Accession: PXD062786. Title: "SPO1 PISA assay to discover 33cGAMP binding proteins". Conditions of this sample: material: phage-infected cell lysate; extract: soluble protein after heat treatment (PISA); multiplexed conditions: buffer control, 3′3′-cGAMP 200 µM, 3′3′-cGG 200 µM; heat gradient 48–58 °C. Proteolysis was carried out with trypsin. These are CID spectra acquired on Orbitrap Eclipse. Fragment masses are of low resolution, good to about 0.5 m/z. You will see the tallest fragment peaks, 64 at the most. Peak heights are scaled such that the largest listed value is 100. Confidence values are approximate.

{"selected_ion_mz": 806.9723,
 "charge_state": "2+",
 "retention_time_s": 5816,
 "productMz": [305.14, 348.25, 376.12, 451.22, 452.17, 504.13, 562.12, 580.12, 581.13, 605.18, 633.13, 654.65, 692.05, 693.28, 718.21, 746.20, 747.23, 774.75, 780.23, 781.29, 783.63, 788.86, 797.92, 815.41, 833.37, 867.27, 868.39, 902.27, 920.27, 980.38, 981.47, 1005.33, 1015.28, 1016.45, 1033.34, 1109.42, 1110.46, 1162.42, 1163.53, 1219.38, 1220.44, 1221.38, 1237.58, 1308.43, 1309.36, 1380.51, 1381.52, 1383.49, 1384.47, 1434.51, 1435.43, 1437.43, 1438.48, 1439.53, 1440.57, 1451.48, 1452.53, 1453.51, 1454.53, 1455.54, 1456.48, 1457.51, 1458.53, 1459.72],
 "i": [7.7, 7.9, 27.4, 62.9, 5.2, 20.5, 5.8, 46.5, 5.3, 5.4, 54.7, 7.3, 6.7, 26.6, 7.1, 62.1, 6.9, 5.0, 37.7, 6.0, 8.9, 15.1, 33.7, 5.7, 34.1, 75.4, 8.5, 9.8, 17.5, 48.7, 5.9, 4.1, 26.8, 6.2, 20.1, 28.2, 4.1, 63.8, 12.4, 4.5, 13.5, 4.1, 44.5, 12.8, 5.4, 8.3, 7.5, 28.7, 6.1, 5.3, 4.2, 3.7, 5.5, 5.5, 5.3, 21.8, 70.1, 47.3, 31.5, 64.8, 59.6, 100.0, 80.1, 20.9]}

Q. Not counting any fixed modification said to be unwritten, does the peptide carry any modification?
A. Modified: yes (a TMTpro tag on the N-terminus and a TMTpro tag on K9).

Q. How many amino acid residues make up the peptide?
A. 9 amino acid residues.

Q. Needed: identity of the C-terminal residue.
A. Residue: lysine (K).

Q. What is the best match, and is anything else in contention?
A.
1. (tmtpro)-AQELSSLEK(tmtpro)	very high, 99%

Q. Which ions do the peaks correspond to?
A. 376.12 [b1+] | 451.22 [y1+] | 452.17 [y1+ isotope] | 504.13 [b2+] | 562.12 [y2-H2O+] | 580.12 [y2+] | 581.13 [y2+ isotope] | 605.18 [a3+] | 633.13 [b3+] | 693.28 [y3+] | 718.21 [a4+] | 746.20 [b4+] | 747.23 [b4+ isotope] | 780.23 [y4+] | 781.29 [y4+ isotope] | 797.92 [p-H2O++] | 833.37 [b5+] | 867.27 [y5+] | 868.39 [y5+ isotope] | 902.27 [b6-H2O+] | 920.27 [b6+] | 980.38 [y6+] | 981.47 [y6+ isotope] | 1005.33 [a7+] | 1015.28 [b7-H2O+] | 1033.34 [b7+] | 1109.42 [y7+] | 1110.46 [y7+ isotope] | 1162.42 [b8+] | 1163.53 [b8+ isotope] | 1219.38 [y8-H2O+] | 1220.44 [y8-NH3+] | 1221.38 [y8-NH3+ isotope] | 1237.58 [y8+]

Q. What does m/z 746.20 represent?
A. The ion b4+ accounts for m/z 746.20: the first 4 residues (AQEL), charge 1+.

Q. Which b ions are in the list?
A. b1, b2, b3, b4, b5, b6, b7 and b8.